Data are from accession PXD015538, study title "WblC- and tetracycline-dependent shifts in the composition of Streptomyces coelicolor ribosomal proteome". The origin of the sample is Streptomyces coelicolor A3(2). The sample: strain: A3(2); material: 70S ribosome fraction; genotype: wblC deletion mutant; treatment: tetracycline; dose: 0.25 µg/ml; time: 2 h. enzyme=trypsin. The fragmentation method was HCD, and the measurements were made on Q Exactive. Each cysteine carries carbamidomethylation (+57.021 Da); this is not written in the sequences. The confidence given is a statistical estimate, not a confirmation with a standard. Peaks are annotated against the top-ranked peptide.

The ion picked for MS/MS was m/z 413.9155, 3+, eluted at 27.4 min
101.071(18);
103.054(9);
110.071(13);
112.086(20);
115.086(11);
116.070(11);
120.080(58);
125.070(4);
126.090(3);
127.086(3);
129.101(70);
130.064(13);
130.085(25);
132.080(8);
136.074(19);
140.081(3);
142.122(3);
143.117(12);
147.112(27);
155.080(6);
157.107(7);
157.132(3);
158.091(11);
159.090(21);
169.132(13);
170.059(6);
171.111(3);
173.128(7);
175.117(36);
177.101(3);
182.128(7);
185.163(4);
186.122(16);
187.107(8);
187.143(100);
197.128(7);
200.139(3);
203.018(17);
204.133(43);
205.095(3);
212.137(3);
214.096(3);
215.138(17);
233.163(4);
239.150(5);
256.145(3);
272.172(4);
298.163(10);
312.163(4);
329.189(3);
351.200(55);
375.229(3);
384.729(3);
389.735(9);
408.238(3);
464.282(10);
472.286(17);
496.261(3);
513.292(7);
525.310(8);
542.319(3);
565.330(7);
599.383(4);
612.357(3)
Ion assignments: 175.117: y1; 159.090: imm(W); 112.086: imm(R-NH3); 472.286: y4; 158.091: y1-NH3; 298.163: b5-NH3^2; 513.292: b4; 157.107: y1-H2O; 496.261: b4-NH3; 375.229: y3; 384.729: b6^2; 408.238: prec-NH3^3; 542.319: y9^2; 612.357: b5
Putative peptide: RWLGVRPTVR (probable, 90%)
Modified residues: none
Formula: C56H94N20O12
Mass error: -9.1 ppm
Explained intensity: 17%
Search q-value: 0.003
Protein: Large ribosomal subunit protein uL2 (rplB, Q9L0D7)
Residues: 213-222
Protein's organism: Streptomyces coelicolor
Stretches of unproven order: W2-G4, T8-V9